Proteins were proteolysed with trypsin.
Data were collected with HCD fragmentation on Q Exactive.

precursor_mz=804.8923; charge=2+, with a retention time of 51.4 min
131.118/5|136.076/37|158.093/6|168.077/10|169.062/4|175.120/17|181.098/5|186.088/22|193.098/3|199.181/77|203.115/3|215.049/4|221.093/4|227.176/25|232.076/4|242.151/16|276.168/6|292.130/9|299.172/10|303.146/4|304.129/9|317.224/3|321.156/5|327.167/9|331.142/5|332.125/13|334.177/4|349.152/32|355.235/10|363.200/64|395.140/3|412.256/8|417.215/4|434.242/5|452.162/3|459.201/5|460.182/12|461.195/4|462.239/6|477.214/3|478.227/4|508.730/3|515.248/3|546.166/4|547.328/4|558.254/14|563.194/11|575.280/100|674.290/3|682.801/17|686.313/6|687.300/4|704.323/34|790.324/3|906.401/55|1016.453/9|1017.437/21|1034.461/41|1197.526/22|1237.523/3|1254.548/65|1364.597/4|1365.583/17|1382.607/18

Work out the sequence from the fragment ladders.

The precursor ion at m/z 804.8923 carries charge 2+, so its neutral mass is 1607.770 Da.

The y-ion series, read from the C-terminus, with a start of 19.018 (water plus a proton):
y1 175.120: +156.102 = R
y2 276.168: +101.048 = T
y3 363.200: +87.032 = S
y4 478.227: +115.027 = D
y5 575.280: +97.053 = P
y6 704.323: +129.043 = E
y8 906.401: +202.078 = a gap (could be A + M, or D + S, or T + T, in either order)
y9 1034.461: +128.060 = Q
y10 1197.526: +163.065 = Y
y11 1254.548: +57.022 = G
y12 1382.607: +128.059 = Q
Last y ion to whole peptide (MH+): 226.17 = a gap consistent with L/I + L/I

The b series is read from the N-terminus and starts from a proton (1.007):
b2 227.176: +226.169 = a gap consistent with L/I + L/I
b3 355.235: +128.059 = Q
b4 412.256: +57.021 = G

Putting the steps together: [gap 226.169]QGYQ[gap 202.078]EPDSTR. This is not a full sequence.

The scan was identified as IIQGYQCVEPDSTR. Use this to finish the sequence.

Gap 226.169 -> II (226.168)
Gap 202.078 -> CV (202.078)
Peptide mass: 1607.761 Da (calculated).

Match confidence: confident
Labelled peaks:
175.12 y1
276.17 y2
363.20 y3
478.23 y4
575.28 y5
704.32 y6
906.40 y8
1034.46 y9
1197.53 y10
1254.55 y11
1382.61 y12
227.18 b2
355.24 b3
412.26 b4
158.09 y1-NH3
558.25 y5-NH3
686.31 y6-H2O
687.30 y6-NH3
1016.45 y9-H2O
1017.44 y9-NH3
508.73 y9-H2O²⁺
1237.52 y11-NH3
1364.60 y12-H2O
1365.58 y12-NH3
682.80 y12-H2O²⁺
199.18 a2
186.09 int. QG
193.10 int. GY-CO
221.09 int. GY
232.08 int. QC
242.15 int. IQ
292.13 int. YQ
299.17 int. IQG
331.14 int. QCV
349.15 int. QGY
395.14 int. YQC
452.16 int. GYQC
462.24 int. IQGY
477.21 int. QGYQ
136.08 immonium Y